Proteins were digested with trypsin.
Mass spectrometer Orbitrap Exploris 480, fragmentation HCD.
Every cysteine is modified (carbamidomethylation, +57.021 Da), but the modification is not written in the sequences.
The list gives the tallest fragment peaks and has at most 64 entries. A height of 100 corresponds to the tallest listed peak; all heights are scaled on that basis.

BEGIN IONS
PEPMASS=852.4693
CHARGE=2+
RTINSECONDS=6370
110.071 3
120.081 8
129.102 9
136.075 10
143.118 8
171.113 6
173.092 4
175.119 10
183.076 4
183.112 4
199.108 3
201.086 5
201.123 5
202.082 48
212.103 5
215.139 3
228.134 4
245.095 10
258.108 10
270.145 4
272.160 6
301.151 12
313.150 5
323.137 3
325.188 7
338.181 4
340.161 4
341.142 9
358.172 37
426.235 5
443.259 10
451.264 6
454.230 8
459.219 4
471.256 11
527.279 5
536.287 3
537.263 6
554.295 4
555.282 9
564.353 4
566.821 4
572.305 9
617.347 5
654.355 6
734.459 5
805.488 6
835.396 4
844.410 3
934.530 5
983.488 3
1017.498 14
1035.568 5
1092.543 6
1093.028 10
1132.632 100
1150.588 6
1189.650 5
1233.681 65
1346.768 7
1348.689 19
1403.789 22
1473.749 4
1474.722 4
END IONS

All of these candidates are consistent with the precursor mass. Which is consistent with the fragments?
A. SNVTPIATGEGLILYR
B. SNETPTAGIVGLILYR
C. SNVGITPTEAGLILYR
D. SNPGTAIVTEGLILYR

Option C: SNVGITPTEAGLILYR.

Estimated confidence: secure
Peak labels: 175.12 is y1 | 338.18 is y2 | 451.26 is y3 | 564.35 is y4 | 734.46 is y6 | 805.49 is y7 | 934.53 is y8 | 1035.57 is y9 | 1132.63 is y10 | 566.82 is y10++ | 1233.68 is y11 | 617.35 is y11++ | 1346.77 is y12 | 1403.79 is y13 | 202.08 is b2 | 301.15 is b3 | 358.17 is b4 | 471.26 is b5 | 572.31 is b6 | 340.16 is b4-H2O | 341.14 is b4-NH3 | 454.23 is b5-NH3 | 554.30 is b6-H2O | 555.28 is b6-NH3 | 443.26 is a5 | 143.12 is internal-GI-CO | 171.11 is internal-GI | 173.09 is internal-EA-CO | 183.08 is internal-EA-H2O | 199.11 is internal-TP | 201.09 is internal-EA | 215.14 is internal-IT | 258.11 is internal-EAG | 272.16 is internal-GIT | 136.08 is Imm-Y